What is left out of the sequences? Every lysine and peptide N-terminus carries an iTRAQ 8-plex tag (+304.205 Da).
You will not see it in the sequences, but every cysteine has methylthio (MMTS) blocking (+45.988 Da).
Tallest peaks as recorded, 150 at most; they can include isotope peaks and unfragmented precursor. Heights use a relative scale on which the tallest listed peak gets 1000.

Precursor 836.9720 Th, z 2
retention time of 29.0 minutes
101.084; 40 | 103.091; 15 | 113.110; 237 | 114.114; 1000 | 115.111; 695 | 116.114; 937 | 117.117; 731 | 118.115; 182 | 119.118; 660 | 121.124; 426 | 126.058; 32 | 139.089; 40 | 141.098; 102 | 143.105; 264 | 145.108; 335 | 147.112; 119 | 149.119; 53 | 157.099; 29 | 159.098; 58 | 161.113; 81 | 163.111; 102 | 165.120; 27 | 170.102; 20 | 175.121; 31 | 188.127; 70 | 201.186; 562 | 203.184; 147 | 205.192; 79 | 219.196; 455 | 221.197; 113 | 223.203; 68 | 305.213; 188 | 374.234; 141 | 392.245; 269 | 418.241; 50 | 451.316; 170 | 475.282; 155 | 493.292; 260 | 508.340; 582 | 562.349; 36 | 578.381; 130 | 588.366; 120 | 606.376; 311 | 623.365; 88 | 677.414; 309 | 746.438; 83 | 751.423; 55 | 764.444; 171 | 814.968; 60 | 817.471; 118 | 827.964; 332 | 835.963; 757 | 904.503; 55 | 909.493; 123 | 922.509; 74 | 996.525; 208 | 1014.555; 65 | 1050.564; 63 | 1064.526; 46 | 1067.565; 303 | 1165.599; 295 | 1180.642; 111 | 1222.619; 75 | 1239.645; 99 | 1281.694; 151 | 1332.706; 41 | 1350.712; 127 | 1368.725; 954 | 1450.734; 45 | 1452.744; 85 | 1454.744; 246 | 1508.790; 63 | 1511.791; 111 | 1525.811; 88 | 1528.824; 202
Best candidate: STIASASQDGK 99%
Monoisotopic mass: 1671.9253 Da; Share of listed intensity explained: 59%; Cleavages seen: 9 of 10
Interpreted peaks:
tag reporter	113.11
tag reporter	114.11
tag reporter	115.11
tag reporter	116.11
tag reporter	117.12
tag reporter	118.12
tag reporter	119.12
cleaved tag	305.21
b1	392.25
y1	451.32
b2-H2O	475.28
b2	493.29
y2	508.34
a3	578.38
b3-H2O	588.37
b3	606.38
y3	623.37
b4	677.41
b5-H2O	746.44
y4	751.42
b5	764.44
b6-H2O	817.47
parent-H2O²⁺	827.96
b7-H2O	904.50
y6	909.49
b7	922.51
y7	996.53
b8	1050.56
y8	1067.57
b9	1165.60
y9	1180.64
b10	1222.62
y10	1281.69

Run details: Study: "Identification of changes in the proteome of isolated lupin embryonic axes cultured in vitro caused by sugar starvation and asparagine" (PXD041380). Species in the dataset: Lupinus albus and Lupinus mutabilis. Sample conditions: material: embryonic axes; time: 96 h in vitro culture; medium: Heller medium. Digestion was done with trypsin. Tandem mass spectra were obtained on Q Exactive.